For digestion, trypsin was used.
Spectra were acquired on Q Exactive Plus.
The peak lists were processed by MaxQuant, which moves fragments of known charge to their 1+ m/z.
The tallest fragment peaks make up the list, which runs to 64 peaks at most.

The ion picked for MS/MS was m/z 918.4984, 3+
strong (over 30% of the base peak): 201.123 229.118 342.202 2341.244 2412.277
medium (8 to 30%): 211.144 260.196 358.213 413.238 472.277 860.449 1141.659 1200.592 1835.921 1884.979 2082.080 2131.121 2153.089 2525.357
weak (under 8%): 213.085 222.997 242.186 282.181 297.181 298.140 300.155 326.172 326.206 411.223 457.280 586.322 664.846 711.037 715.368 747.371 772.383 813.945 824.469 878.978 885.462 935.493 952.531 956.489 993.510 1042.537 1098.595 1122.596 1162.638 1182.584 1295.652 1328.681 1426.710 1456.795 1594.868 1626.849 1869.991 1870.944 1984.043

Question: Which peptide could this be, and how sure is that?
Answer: DLIAPIFVEEGLKKPQDIGSMPDIK
Chance of being right: 0.99

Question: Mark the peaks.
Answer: a2 (201.123) | internal PI (211.144) | internal PD (213.085) | b2 (229.118) | y2-H2O (242.186) | y2 (260.196) | internal IAP (282.181) | internal EGL (300.155) | internal PDI (326.172) | b3 (342.202) | internal PIF (358.213) | b4 (413.238) | internal PIFV (457.280) | y4 (472.277) | internal PIFVE (586.322) | y12²⁺ (664.846) | internal PIFVEE (715.368) | y7 (747.371) | y15²⁺ (813.945) | y8 (860.449) | y20²⁺ (1122.596) | y11-H2O (1182.584) | y11 (1200.592) | y12 (1328.681) | y13 (1456.795) | y17 (1884.979) | y18 (1984.043) | y19 (2131.121) | y21 (2341.244) | y22 (2412.277) | y23 (2525.357)

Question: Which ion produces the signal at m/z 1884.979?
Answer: For m/z 1884.979, the assignment is y17: the last 17 residues (EEGLKKPQDIGSMPDIK), charge 1+.

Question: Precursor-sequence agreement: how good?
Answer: Error +0.5 ppm vs. calculated m/z 918.4980.

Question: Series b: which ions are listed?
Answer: b2, b3 and b4.

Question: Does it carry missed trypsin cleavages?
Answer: 1, located after K13.